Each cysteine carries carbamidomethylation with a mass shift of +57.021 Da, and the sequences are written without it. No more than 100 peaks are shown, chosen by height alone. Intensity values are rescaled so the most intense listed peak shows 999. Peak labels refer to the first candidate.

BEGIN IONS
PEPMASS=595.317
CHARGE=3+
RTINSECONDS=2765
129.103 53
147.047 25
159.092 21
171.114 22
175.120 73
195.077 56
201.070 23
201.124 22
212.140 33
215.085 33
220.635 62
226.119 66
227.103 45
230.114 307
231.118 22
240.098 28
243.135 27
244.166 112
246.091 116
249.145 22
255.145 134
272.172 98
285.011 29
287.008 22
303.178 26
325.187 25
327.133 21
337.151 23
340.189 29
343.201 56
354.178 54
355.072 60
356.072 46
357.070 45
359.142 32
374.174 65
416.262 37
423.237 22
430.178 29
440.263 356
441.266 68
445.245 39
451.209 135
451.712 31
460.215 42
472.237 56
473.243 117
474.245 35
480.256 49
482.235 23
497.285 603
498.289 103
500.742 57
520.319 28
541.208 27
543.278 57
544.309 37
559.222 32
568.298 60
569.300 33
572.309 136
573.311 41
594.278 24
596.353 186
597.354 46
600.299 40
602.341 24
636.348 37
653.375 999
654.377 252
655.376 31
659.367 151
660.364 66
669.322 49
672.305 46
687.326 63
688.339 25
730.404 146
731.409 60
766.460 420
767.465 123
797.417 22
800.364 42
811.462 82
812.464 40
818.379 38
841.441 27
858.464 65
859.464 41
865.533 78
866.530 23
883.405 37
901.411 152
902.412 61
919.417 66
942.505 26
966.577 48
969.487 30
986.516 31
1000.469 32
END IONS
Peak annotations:
- 175.120: y1 +R
- 272.172: y2 +P
- 440.263: y4 +PA
- 220.635: y4++
- 497.285: y5 +G
- 249.145: y5++
- 653.375: y7 +GV
- 766.460: y8 +L
- 865.533: y9 +V
- 966.577: y10 +T
- 230.114: b2 +TQ
- 343.201: b3 +I
- 472.237: b4 +E
- 543.278: b5 +A
- 600.299: b6 +G
- 687.326: b7 +S
- 818.379: b8 +M
- 919.417: b9 +T
- 255.145: y2-NH3
- 423.237: y4-NH3
- 480.256: y5-NH3
- 636.348: y7-NH3
- 325.187: b3-H2O
- 669.322: b7-H2O
- 800.364: b8-H2O
- 901.411: b9-H2O
- 572.309: a6
- 171.114: int. LG
- 201.124: int. TV
- 226.119: int. GPA
- 243.135: int. IE
- 231.118: b2 isotope
- 441.266: y4 isotope
- 498.289: y5 isotope
- 573.311: a6 isotope
- 654.377: y7 isotope
- 655.376: y7 2nd isotope
- 767.465: y8 isotope
- 866.530: y9 isotope
- 902.412: b9-H2O isotope
Hits:
1. TQIEAGSMTVLGVGPAPR (secure, 99%)
Modified residues: none
Chemical formula: C76H130N22O25S
Bonds covered: 14 of 17
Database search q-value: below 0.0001
Protein's organism: Gibberella zeae
Neutral mass: 1782.929 Da
Residues whose order the peaks leave open: T1-Q2, G12-V13, P15-A16

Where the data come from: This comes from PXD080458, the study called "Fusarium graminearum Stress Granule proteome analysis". The sample material stems from Fusarium graminearum. Sample details: extract: stress granule-enriched fraction. Digestion: trypsin. Acquisition instrument: Q Exactive.